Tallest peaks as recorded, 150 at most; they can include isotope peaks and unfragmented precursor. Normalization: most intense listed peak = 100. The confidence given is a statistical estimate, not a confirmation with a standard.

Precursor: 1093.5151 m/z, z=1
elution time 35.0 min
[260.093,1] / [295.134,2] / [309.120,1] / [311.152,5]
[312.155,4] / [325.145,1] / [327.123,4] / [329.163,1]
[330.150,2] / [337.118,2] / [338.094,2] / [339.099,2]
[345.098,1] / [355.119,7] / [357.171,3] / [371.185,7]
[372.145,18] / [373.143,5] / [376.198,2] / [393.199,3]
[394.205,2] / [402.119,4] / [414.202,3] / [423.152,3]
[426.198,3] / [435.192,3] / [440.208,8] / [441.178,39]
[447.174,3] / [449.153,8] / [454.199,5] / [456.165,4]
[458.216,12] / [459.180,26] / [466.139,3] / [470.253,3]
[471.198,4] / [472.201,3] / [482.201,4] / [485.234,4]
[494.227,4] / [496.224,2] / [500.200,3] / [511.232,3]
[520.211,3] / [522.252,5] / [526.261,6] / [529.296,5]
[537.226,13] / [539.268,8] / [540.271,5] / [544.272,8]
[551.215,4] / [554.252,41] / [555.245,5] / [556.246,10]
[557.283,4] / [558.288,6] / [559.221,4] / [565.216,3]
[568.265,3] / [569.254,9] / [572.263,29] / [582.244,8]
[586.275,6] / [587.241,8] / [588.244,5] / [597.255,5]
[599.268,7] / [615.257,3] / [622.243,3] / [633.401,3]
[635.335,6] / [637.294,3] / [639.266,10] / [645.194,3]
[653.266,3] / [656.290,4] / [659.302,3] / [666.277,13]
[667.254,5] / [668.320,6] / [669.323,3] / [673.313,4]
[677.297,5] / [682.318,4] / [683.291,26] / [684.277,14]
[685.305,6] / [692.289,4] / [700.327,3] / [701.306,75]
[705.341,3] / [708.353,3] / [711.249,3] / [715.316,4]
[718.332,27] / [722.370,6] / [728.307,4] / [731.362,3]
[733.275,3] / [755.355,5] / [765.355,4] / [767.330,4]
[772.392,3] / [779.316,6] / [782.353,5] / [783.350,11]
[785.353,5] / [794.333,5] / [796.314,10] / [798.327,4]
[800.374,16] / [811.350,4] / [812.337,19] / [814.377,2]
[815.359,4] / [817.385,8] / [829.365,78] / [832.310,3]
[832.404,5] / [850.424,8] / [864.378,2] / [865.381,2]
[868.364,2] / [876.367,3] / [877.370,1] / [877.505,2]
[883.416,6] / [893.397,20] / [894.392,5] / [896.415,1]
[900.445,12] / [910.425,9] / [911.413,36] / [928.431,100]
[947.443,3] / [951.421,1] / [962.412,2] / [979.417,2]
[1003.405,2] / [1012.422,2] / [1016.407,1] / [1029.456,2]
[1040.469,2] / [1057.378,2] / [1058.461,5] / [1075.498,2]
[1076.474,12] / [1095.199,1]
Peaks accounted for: y4 = 522.252, y5 = 635.335, y6 = 722.370, y7 = 850.424, b3 = 372.145, b4 = 459.180, b5 = 572.263, b6 = 701.306, b7 = 829.365, b8 = 928.431, y6-NH3 = 705.341, b5-H2O = 554.252, b6-H2O = 683.291, b6-NH3 = 684.277, b7-H2O = 811.350, b7-NH3 = 812.337, b8-H2O = 910.425, a5 = 544.272, a6 = 673.313, a8 = 900.445, parent-H2O = 1075.498, parent-NH3 = 1076.474, int(EQV) = 357.171, int(LEQ) = 371.185, int(EQSL) = 458.216, int(LEQV) = 470.253, b3+i = 373.143
Assignment: NEQSLEQVF - high
Mods: none | Chemical formula: C47H72N12O18 | Precursor error: -0.9 ppm | Intensity explained: 46% | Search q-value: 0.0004 | Source protein: Cold-inducible RNA-binding protein (CIRBP, Q14011) | Observed mass: 1092.508 Da

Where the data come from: Organism: Homo sapiens. The sample: material: pleural effusion cells; clinical group: epithelioid malignant pleural mesothelioma; extract: HLA class I peptides (W6/32 immunoprecipitation). Data were acquired on peptides that had not been treated with a protease. MS/MS acquired on Bruker Daltonics timsTOF series.